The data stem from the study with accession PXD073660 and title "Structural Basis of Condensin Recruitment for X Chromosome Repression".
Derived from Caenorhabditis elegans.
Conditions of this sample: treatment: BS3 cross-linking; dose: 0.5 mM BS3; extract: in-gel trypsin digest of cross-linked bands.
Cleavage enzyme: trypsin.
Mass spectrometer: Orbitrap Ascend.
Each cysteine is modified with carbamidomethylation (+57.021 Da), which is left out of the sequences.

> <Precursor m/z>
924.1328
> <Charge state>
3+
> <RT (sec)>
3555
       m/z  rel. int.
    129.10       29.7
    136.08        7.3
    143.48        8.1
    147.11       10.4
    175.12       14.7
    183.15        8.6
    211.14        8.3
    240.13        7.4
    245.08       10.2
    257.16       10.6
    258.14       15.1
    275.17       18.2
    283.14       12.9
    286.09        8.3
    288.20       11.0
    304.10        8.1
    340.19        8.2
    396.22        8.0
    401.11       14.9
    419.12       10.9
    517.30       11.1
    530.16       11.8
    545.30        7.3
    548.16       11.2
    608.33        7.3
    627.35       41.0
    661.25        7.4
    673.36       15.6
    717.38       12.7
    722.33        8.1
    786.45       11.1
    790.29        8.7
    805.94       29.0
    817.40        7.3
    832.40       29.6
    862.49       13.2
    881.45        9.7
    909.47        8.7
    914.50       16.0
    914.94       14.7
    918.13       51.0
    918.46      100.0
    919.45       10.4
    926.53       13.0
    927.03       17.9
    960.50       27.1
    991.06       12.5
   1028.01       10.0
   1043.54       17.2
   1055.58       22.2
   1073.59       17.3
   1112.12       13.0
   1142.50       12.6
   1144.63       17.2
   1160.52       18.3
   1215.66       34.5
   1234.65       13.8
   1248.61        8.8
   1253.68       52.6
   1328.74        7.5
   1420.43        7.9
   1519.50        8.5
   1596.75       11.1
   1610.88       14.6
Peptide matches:
#1 E[Methyl]CDELEEKLPNAIAALKDAELEQK (0.90)
Modifications: methylation on E1; Chemical formula: C118H196N30O44S; Backbone bonds with an ion: 18 of 23; Taxon: Caenorhabditis elegans; Neutral mass: 2769.377 Da; Order not fixed by the main ion series: E1-C2, P10-A12, A19-E20, L21-E22
Interpreted peaks: 129.10 -> y1-H2O, 147.11 -> y1, 183.15 -> int LP-CO, 211.14 -> int LP, 245.08 -> int DE, 257.16 -> y2-H2O, 258.14 -> y2-NH3, 275.17 -> y2, 283.14 -> int PNA, 286.09 -> b2-H2O, 304.10 -> b2, 396.22 -> int LPNA, 401.11 -> b3-H2O, 419.12 -> b3, 517.30 -> y4, 530.16 -> b4-H2O, 548.16 -> b4, 608.33 -> y11++, 661.25 -> b5, 717.38 -> y6, 790.29 -> b6, 805.94 -> y15++, 832.40 -> y7, 862.49 -> y16++, 918.13 -> parent-H2O+++, 918.46 -> parent-NH3+++, 926.53 -> y17++, 927.03 -> y17++ isotope, 960.50 -> y8, 991.06 -> y18++, 1055.58 -> y19++, 1073.59 -> y9, 1112.12 -> y20++, 1142.50 -> b9-H2O, 1144.63 -> y10, 1160.52 -> b9, 1215.66 -> y11, 1248.61 -> b22++, 1328.74 -> y12, 1610.88 -> y15